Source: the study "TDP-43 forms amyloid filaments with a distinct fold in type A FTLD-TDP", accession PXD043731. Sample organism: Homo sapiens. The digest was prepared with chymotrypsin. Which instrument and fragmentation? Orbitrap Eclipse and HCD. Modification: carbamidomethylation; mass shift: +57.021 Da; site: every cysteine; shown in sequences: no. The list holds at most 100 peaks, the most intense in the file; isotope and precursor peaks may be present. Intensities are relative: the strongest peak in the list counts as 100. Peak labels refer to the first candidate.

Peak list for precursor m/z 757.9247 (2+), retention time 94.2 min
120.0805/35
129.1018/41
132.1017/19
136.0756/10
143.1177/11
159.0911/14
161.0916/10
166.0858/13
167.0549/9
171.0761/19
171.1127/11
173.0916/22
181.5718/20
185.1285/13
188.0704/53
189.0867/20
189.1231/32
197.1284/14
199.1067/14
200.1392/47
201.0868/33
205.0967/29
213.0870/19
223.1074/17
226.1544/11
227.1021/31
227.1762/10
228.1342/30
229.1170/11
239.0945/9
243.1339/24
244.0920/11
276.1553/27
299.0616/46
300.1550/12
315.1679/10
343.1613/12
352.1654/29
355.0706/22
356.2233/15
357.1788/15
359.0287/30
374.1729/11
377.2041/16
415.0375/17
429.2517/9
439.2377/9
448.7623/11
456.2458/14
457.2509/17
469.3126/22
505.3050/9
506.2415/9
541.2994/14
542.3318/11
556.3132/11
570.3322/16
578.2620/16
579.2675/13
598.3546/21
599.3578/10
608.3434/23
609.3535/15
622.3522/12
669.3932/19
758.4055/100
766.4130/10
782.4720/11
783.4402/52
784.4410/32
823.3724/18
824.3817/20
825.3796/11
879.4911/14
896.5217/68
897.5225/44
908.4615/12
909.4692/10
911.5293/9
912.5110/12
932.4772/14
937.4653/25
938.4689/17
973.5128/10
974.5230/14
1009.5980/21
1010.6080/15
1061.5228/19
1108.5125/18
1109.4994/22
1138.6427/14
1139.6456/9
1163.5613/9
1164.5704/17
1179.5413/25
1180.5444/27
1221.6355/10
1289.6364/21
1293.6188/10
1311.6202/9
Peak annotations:
* 132.1017 = y1 +L
* 189.1231 = y2 +G
* 276.1553 = y3 +S
* 377.2041 = y4 +T
* 506.2415 = y5 +E
* 228.1342 = b2 +NL
* 469.3126 = b4 +KI
* 598.3546 = b5 +E
* 783.4402 = b7 +GQ
* 896.5217 = b8 +L
* 448.7623 = b8²⁺
* 1009.5980 = b9 +L
* 505.3050 = b9²⁺
* 1138.6427 = b10 +E
* 171.1127 = y2-H2O
* 766.4130 = b7-NH3
* 879.4911 = b8-NH3
* 200.1392 = a2
* 300.1550 = internal IEG
* 599.3578 = b5 M+1
* 784.4410 = b7 M+1
* 897.5225 = b8 M+1
* 1010.6080 = b9 M+1
* 1139.6456 = b10 M+1
Assignment: NLKIEGQLLETSGL (prob. 99%)
PTMs: none
Bond coverage: 10 of 13
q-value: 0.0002
Species: Homo sapiens
Stretches of unproven order: N1-L2, K3-I4, G6-Q7